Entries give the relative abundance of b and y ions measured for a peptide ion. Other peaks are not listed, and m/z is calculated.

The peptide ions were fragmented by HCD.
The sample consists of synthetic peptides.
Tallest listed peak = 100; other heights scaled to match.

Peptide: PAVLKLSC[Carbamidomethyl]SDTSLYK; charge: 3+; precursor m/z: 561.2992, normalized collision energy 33
147.113	58 y1+
169.097	100 b2+
268.166	46 b3+
310.176	45 y2+
381.250	16 b4+
423.260	10 y3+
487.218	7 y8++
510.292	12 y4+
536.279	15 b10++
586.803	13 b11++
611.340	29 y5+
651.324	53 y11++
707.866	45 y12++
726.367	20 y6+
757.400	59 y13++
768.392	8 b14++
792.919	92 y14++
813.399	32 y7+
973.430	23 y8+
1060.462	51 y9+
1173.546	49 y10+
1301.641	12 y11+

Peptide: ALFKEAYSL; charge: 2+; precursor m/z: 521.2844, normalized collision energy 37
132.102	100 y1+
185.128	35 b2+
219.134	83 y2+
332.197	10 b3+
382.197	3 y3+
589.334	17 b5+
660.372	31 b6+
710.372	14 y6+
823.435	11 b7+
857.440	16 y7+
910.467	4 b8+

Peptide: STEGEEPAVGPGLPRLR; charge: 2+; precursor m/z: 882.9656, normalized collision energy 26
175.119	14 y1+
541.357	5 y4+
566.851	100 y11++
631.372	40 y12++
633.236	4 b6+
724.404	60 y14++
788.926	5 y15++
865.537	3 y8+
900.395	14 b9+
957.416	5 b10+
1132.695	8 y11+
1590.812	4 b16+

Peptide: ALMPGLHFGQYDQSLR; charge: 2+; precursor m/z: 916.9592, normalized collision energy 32
175.119	12 y1+
185.128	23 b2+
288.203	2 y2+
316.169	3 b3+
375.235	5 y3+
470.243	3 b5+
503.294	34 y4+
583.327	4 b6+
618.321	5 y5+
625.799	31 y10++
682.341	4 y11++
710.852	6 y12++
720.386	6 b7+
759.378	100 y13++
781.384	8 y6+
824.899	20 y14++
867.455	3 b8+
909.442	5 y7+
966.464	52 y8+
1052.535	2 b10+
1113.532	58 y9+
1250.591	33 y10+
1330.625	3 b12+
1363.675	4 y11+
1420.697	10 y12+
1458.683	1 b13+
1517.750	33 y13+
1648.790	1 y14+

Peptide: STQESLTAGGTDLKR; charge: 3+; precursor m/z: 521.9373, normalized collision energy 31
175.119	16 y1+
189.087	43 b2+
208.653	5 y3++
266.166	1 y4++
303.214	7 y2+
316.690	5 y5++
317.146	6 b3+
345.201	12 y6++
373.711	40 y7++
409.230	49 y8++
416.298	17 y3+
446.188	7 b4+
459.754	78 y9++
516.296	23 y10++
531.325	13 y4+
533.220	2 b5+
559.812	49 y11++
624.333	49 y12++
632.373	11 y5+
646.304	1 b6+
688.362	27 y13++
689.394	30 y6+
738.886	2 y14++
746.416	100 y7+
817.453	62 y8+
918.500	47 y9+
1031.584	6 y10+
1118.616	11 y11+
1247.659	2 y12+

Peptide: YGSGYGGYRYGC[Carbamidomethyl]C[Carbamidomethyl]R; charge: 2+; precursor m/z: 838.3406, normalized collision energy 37
175.119	57 y1+
221.092	100 b2+
308.124	22 b3+
335.150	24 y2+
365.146	19 b4+
552.202	59 y4+
715.265	77 y5+
756.809	13 y13++
961.416	35 b9+

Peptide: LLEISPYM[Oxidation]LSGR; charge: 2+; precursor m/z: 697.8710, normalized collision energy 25
175.119	1 y1+
227.175	44 b2+
232.140	3 y2+
319.172	5 y3+
356.218	63 b3+
420.208	16 y7++
432.257	5 y4+
463.724	16 y8++
469.302	14 b4+
520.266	4 y9++
556.334	13 b5+
579.292	3 y5+
584.787	9 y10++
641.329	4 y11++
742.355	3 y6+
839.408	81 y7+
926.440	100 y8+
963.486	1 b8+
1039.524	40 y9+
1076.570	1 b9+
1168.567	39 y10+
1281.651	2 y11+

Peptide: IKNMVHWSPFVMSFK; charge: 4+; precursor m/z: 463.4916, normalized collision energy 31
147.113	34 y1+
242.186	6 b2+
256.630	7 y4++
294.181	32 y2+
306.165	4 y5++
381.213	62 y3+
455.242	2 b7++
498.758	60 b8++
512.254	100 y4+
547.284	24 b9++
564.781	4 y9++
586.338	2 b5+
611.322	41 y5+
620.818	31 b10++
723.397	5 b6+
758.391	2 y6+
909.476	2 b7+
996.508	8 b8+
1240.630	2 b10+

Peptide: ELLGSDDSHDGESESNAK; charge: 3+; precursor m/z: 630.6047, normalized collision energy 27
147.113	2 y1+
218.150	2 y2+
243.134	21 b2+
318.153	1 y6++
356.218	2 b3+
419.225	3 y4+
537.228	2 y10++
548.267	1 y5+
580.744	7 y11++
635.299	3 y6+
638.258	6 y12++
695.771	13 y13++
739.287	22 y14++
764.342	1 y7+
767.798	100 y15++
821.364	4 y8+
824.340	53 y16++
880.882	1 y17++
936.391	4 y9+
1073.449	1 y10+

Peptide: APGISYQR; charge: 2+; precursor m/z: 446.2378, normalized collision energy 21
169.097	10 b2+
175.119	1 y1+
226.119	5 b3+
303.178	1 y2+
339.203	12 b4+
410.719	100 y7++
426.235	2 b5+
466.241	5 y3+
553.273	41 y4+
666.357	6 y5+
723.378	37 y6+
820.431	3 y7+

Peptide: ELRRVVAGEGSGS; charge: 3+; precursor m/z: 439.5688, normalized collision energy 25
106.050	65 y1+
163.071	38 y2+
250.103	2 y3+
278.172	1 b4++
307.125	1 y4+
327.706	1 b5++
377.240	1 b6++
412.759	2 b7++
441.269	9 b8++
505.791	22 b9++
534.301	41 b10++
577.817	88 b11++
606.328	100 b12++